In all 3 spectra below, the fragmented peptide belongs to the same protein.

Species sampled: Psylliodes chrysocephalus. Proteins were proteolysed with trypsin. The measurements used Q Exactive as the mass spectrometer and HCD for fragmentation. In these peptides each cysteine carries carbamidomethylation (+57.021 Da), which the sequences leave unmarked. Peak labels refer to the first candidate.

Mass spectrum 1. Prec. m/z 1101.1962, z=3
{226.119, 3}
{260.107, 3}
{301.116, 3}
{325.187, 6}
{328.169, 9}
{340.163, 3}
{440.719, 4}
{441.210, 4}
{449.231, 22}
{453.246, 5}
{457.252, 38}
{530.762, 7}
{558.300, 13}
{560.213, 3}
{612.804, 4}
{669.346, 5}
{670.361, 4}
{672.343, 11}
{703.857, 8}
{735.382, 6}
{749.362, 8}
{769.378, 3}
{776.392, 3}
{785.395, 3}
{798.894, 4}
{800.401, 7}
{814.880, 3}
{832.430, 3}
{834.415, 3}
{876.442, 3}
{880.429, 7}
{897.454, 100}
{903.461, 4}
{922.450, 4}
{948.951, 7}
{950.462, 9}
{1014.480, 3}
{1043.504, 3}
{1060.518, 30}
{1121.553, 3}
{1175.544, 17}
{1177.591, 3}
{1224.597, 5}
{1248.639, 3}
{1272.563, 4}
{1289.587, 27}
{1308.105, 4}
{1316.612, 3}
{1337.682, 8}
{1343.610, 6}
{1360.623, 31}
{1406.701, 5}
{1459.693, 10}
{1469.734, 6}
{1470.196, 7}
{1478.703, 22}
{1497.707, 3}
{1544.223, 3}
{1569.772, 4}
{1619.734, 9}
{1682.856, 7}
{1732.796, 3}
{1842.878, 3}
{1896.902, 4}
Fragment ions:
ion	m/z
y8+	897.454
y4+	457.252
y12+	1360.623
y9+	1060.518
y11+	1289.587
y8++	449.231
y26++	1478.703
y10+	1175.544
y5+	558.300
y6+	672.343
y13+	1459.693
b3-H2O+	328.169
y14+	1619.734
b13++	703.857
y26-NH3++	1470.196
y9++	530.762
y7+	800.401
y8-NH3+	880.429
b15+	1682.856
y12-NH3+	1343.610
internal PNI	325.187
internal PNIQ	453.246
b13+	1406.701
b14+	1569.772
y11-NH3+	1272.563
internal PQNT	441.210
y8-NH3++	440.719
y23-NH3++	1308.105
b6+	670.361
internal PQN	340.163
b14-H2O++	776.392
internal PQ	226.119
b14++	785.395
internal CV	260.107
b16+	1842.878
internal AND	301.116
y23++	1316.612
b11+	1248.639
y27++	1544.223
y15+	1732.796
Match: LTMPNIQLEHAGTYLCVANDYPQNTPNAR
Posterior probability: 99%
Competing matches: none

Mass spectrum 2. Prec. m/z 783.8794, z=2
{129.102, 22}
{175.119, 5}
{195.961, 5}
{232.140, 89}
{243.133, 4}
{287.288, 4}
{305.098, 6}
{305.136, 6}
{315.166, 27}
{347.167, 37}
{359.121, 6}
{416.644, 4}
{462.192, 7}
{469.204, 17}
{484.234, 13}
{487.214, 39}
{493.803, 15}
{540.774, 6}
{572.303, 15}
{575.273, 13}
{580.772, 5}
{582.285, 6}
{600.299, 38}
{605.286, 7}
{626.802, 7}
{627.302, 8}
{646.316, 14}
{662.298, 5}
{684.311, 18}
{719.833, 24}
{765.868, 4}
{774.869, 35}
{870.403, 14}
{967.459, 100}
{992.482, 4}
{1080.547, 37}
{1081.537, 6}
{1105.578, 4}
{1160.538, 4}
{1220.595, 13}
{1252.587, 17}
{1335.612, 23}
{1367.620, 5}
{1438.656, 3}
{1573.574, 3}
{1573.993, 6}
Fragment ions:
ion	m/z
y9+	967.459
y2+	232.140
b5+	487.214
b6+	600.299
y10+	1080.547
y3+	347.167
prec-H2O++	774.869
b3+	315.166
y14++	719.833
b13+	1335.612
y13++	684.311
b5-H2O+	469.204
y12+	1252.587
a6+	572.303
y6+	646.316
y8+	870.403
y5+	575.273
y9++	484.234
b12+	1220.595
y12++ isotope	627.302
y4+	462.192
y12++	626.802
y10++	540.774
b6-H2O+	582.285
internal ADGD	359.121
y1+	175.119
y13+	1367.620
b10+	992.482
y14+	1438.656
Match: KADGDLPSHAIDDGR
Posterior probability: 99%
Competing matches: none

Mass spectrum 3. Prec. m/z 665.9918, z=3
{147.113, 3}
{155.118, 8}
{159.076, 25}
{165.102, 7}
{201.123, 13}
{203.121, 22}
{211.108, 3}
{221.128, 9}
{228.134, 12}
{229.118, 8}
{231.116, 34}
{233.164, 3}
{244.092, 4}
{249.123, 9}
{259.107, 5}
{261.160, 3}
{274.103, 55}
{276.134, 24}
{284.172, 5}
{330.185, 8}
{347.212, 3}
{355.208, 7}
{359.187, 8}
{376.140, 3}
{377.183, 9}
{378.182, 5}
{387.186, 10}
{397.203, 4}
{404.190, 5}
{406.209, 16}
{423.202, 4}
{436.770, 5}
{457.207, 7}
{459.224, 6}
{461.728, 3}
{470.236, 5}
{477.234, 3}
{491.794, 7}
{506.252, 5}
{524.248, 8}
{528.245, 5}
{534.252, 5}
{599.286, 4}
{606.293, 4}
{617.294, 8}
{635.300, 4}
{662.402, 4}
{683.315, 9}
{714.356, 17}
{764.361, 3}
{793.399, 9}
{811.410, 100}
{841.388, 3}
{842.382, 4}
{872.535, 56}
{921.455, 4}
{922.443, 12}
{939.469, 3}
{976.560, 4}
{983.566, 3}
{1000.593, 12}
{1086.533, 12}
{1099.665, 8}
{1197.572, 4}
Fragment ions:
ion	m/z
y7+	811.410
b3+	274.103
b2+	159.076
internal FQ	276.134
y6+	714.356
y7++	406.209
internal DL-CO	201.123
y9+	1086.533
y8-NH3+	922.443
b4+	387.186
internal FT-CO	221.128
internal FT	249.123
y7-H2O+	793.399
internal TFQ	377.183
internal DL	229.118
internal FTFQ	524.248
y3+	355.208
internal PPFD	457.207
y2+	284.172
y4+	470.236
b5+	534.252
internal QFQ	404.190
internal PPFDA	528.245
b6+	635.300
y7-H2O++	397.203
internal FQF	423.202
y10-NH3+	1197.572
y8-H2O+	921.455
y8+	939.469
internal LF	261.160
y1+	147.113
internal LF-CO	233.164
b7-H2O+	764.361
y8-NH3++	461.728
internal DLFT	477.234
Match: SADLFTFQFQPPFDAHK
Posterior probability: 99%
Competing matches: none

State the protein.
Basement membrane-specific heparan sulfate proteoglycan core protein (PSYICH_LOCUS13547, A0A9P0D2X8).